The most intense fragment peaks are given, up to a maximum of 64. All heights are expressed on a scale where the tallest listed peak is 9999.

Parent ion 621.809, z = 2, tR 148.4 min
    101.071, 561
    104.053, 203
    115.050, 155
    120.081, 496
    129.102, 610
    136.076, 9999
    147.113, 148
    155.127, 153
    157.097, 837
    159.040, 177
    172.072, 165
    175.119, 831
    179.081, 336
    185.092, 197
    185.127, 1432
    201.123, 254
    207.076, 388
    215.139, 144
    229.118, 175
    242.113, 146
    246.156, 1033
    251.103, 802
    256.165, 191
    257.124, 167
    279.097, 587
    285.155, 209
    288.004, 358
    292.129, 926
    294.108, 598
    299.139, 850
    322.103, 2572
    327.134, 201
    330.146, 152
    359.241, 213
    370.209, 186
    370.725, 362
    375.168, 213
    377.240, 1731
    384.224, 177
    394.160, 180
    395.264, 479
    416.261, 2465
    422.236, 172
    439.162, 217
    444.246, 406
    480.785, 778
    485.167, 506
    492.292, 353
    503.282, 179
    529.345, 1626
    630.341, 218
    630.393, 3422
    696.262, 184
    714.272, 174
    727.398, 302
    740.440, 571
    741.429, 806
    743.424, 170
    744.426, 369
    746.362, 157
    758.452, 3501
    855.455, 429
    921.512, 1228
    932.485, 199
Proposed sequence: (+43.01)-DYYQTLGLAR
Assignment confidence: high
Next best: none close
Explained intensity: 72%
Cleavages seen: 9 of 9
Protein's organism: Homo sapiens
Measured neutral mass: 1241.603 Da
Order not fixed by the main ion series: none
Ion assignments: 101.071 (imm Q), 136.076 (imm Y), 159.040 (b1), 175.119 (y1), 185.127 (internal LA), 215.139 (internal TL), 246.156 (y2), 292.129 (internal YQ), 294.108 (a2), 299.139 (internal YY-CO), 322.103 (b2), 327.134 (internal YY), 359.241 (y3), 370.725 (y7-H2O^2), 416.261 (y4), 485.167 (b3), 529.345 (y5), 630.393 (y6), 696.262 (b5-H2O), 714.272 (b5), 740.440 (y7-H2O), 741.429 (y7-NH3), 758.452 (y7), 921.512 (y8)

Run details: The sample under study is from Homo sapiens. Recorded for this sample: material: cells; strain: 143B.TK- and its rho0 derivative (mixed); method: SILAC labelling, Q Exactive; silac mix: rho0 cells versus parental 143B.TK- cells. Enzyme used for proteolysis: trypsin. Fragmentation was carried out by HCD.